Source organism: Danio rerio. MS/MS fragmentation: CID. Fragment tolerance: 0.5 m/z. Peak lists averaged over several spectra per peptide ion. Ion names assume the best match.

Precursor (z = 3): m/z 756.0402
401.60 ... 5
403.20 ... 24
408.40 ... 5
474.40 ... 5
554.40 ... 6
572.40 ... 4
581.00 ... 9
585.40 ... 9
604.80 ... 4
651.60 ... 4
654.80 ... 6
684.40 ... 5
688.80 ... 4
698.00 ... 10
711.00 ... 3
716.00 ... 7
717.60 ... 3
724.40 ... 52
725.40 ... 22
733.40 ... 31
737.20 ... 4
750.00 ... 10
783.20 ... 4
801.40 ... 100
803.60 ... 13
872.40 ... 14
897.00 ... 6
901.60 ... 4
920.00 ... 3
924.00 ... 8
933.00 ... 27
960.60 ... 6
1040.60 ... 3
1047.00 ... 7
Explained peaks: 403.20 is y3 | 474.40 is y4 | 581.00 is b10^2 | 698.00 is b12^2 | 724.40 is b13-H2O^2 or y13-H2O^2 | 733.40 is y13^2 or b13^2 | 750.00 is precursor-H2O^3 | 801.40 is y7 or b7 | 872.40 is y8 | 897.00 is b16^2
Candidates, best first:
#1 ESVKEDLVFIFSAPDDAPMR: fairly high
Modified residues: none
Molecular formula: C101H156N24O33S
Cleavages seen: 4 of 19
Residues whose order the peaks leave open: E1-I10, F11-S12, A13-D16, P18-R20